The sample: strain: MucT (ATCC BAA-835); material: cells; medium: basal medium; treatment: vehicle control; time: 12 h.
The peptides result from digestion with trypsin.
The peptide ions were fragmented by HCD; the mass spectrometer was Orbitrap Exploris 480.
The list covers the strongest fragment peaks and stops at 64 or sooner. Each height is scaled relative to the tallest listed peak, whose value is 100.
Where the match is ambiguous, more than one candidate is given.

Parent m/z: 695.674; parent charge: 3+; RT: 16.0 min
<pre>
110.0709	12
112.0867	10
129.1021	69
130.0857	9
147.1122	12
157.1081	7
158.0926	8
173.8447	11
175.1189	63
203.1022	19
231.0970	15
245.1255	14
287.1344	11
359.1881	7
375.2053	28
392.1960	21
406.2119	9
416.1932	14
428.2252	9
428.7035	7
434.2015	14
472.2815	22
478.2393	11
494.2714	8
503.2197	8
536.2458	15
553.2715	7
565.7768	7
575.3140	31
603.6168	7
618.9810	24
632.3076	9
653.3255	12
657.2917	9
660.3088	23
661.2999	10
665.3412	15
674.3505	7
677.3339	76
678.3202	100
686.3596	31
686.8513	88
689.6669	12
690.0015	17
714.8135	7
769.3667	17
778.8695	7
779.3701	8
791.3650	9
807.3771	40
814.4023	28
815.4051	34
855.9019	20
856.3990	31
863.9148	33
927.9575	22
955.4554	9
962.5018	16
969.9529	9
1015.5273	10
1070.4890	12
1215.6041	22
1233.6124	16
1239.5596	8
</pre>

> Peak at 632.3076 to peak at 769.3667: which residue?
Spacing 137.0591 -> histidine (H), residue mass 137.0589.

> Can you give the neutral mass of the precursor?
(m/z − 1.00728) × 3 = 2084.000 Da.

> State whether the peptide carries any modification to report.
Negative.

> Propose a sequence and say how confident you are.
1. TEKLGKDGWDVSHQEPMK (0.99)

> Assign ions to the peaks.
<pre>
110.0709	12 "imm H"
112.0867	10 "?"
129.1021	69 "y1-H2O"
130.0857	9 "y1-NH3"
147.1122	12 "y1"
157.1081	7 "?"
158.0926	8 "?"
173.8447	11 "?"
175.1189	63 "?"
203.1022	19 "a2"
231.0970	15 "b2"
245.1255	14 "?"
287.1344	11 "?"
359.1881	7 "b3"
375.2053	28 "y3"
392.1960	21 "?"
406.2119	9 "b8-H2O++"
416.1932	14 "?"
428.2252	9 "?"
428.7035	7 "y7++"
434.2015	14 "?"
472.2815	22 "b4"
478.2393	11 "y8++"
494.2714	8 "?"
503.2197	8 "?"
536.2458	15 "?"
553.2715	7 "?"
565.7768	7 "b10++"
575.3140	31 "?"
603.6168	7 "?"
618.9810	24 "y16+++"
632.3076	9 "y5"
653.3255	12 "?"
657.2917	9 "y11++"
660.3088	23 "?"
661.2999	10 "?"
665.3412	15 "?"
674.3505	7 "?"
677.3339	76 "?"
678.3202	100 "?"
686.3596	31 "?"
686.8513	88 "?"
689.6669	12 "p-H2O+++"
690.0015	17 "p-NH3+++"
714.8135	7 "y12++"
769.3667	17 "y6"
778.8695	7 "y13++"
779.3701	8 "y13++ isotope"
791.3650	9 "?"
807.3771	40 "y14++"
814.4023	28 "?"
815.4051	34 "?"
855.9019	20 "b15++"
856.3990	31 "y7"
863.9148	33 "y15++"
927.9575	22 "y16++"
955.4554	9 "y8"
962.5018	16 "?"
969.9529	9 "b17++"
1015.5273	10 "b9"
1070.4890	12 "y9"
1215.6041	22 "?"
1233.6124	16 "?"
1239.5596	8 "y10-NH3"
</pre>